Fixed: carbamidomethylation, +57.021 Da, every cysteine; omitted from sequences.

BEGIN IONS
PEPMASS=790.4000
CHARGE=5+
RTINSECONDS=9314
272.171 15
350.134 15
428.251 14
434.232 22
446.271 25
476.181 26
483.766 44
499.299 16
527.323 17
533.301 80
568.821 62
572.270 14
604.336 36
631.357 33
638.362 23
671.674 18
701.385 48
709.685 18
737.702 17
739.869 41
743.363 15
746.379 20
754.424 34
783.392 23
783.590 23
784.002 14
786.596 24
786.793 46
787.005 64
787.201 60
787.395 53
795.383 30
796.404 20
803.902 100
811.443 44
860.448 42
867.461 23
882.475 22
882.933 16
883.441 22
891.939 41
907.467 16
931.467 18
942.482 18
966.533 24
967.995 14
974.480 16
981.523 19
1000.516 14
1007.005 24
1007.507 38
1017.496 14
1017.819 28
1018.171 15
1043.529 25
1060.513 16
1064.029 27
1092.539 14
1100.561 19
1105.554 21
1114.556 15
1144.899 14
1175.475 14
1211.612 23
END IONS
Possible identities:
* LREKLQEEMLQREEAENTLQSFRQDVDNASLAR selected as M+1 (fairly high)
Explained intensity: 37%
Cleavages seen: 13 of 32
From protein: Vimentin (VIM, P08670)
Taxon: Homo sapiens
Measured neutral mass: 3946.964 Da (M+1 peak)
Fragment annotation:
y4 446.271
y5-H2O 499.299
b4 527.323
y6 631.357
b16(3+) 671.674
b17(3+) 709.685
y13(2+) 739.869
b18(3+) 743.363
y7 746.379
parent-H2O(5+) 786.596
parent-NH3(5+) 786.793
y14-NH3(2+) 795.383
y14(2+) 803.902
y15(2+) 860.448
b15(2+) 942.482
y17(2+) 967.995
y25(3+) 974.480
b16(2+) 1007.005
b16(2+) M+1 1007.507
y26(3+) 1017.496
y27(3+) 1060.513
b17(2+) 1064.029
b18-H2O(2+) 1105.554
b18(2+) 1114.556

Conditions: The sample is from Homo sapiens. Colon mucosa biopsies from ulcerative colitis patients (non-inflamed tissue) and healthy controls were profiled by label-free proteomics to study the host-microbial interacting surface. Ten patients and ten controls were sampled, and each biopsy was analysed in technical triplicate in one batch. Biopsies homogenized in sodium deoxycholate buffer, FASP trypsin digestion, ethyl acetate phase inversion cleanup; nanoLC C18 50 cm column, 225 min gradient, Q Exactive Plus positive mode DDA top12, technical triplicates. Experimental condition: material: colon mucosa biopsy (sigmoid); clinical group: ulcerative colitis (non-inflamed tissue); method: nanoLC C18, Q Exactive Plus, positive DDA, label-free. Peptides were generated by digestion with trypsin. Fragmentation was done with HCD.